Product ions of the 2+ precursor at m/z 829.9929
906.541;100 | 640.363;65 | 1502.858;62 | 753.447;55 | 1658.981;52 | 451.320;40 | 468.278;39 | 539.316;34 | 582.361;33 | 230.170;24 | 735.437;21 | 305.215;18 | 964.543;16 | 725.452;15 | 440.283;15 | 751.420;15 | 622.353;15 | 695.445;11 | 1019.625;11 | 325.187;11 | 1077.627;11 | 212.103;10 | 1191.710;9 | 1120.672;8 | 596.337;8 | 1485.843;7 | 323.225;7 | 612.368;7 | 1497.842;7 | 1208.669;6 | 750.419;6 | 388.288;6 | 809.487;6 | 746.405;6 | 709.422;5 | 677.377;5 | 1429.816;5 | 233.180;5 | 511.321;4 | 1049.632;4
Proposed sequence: (+304.21)-YATLPNIMK(+304.21), probability 0.99
Chemical formula: C64[13C]14H129N13[15N]4O19S; Calculated monoisotopic mass: 1657.9722 Da; Share of listed intensity explained: 79%; Bonds covered: 8 of 8; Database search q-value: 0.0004; Protein: Electron transfer flavoprotein subunit beta (ETFB, A0A9F2WDY6); Protein positions: 194-202; Protein's organism: Python bivittatus; Neutral mass: 1657.971 Da
Assignments:
906.541;100 (y5) | 640.363;65 (b3) | 1502.858;62 (?) | 753.447;55 (b4) | 1658.981;52 (prec) | 451.320;40 (y1) | 468.278;39 (b1) | 539.316;34 (b2) | 582.361;33 (y2) | 230.170;24 (?) | 735.437;21 (b4-H2O) | 305.215;18 (whole tag) | 964.543;16 (b6) | 725.452;15 (a4) | 440.283;15 (a1) | 751.420;15 (?) | 622.353;15 (b3-H2O) | 695.445;11 (y3) | 1019.625;11 (y6) | 325.187;11 (int. LPN) | 1077.627;11 (b7) | 212.103;10 (int. PN) | 1191.710;9 (y8) | 1120.672;8 (y7) | 596.337;8 (?) | 1485.843;7 (?) | 323.225;7 (?) | 612.368;7 (a3) | 1497.842;7 (?) | 1208.669;6 (b8) | 750.419;6 (?) | 388.288;6 (?) | 809.487;6 (y4) | 746.405;6 (?) | 709.422;5 (?) | 677.377;5 (?) | 1429.816;5 (?) | 233.180;5 (?) | 511.321;4 (a2) | 1049.632;4 (a7)

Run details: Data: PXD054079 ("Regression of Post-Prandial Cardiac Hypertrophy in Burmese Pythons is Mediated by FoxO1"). This one is from Python bivittatus. Sample details: material: heart ventricle tissue; mixed: pooled feeding timepoints (TMT multiplex). Cleaved with trypsin. MS/MS acquired on Q Exactive HF-X. Where isotope peaks gave a fragment's charge, it was converted to its singly charged m/z.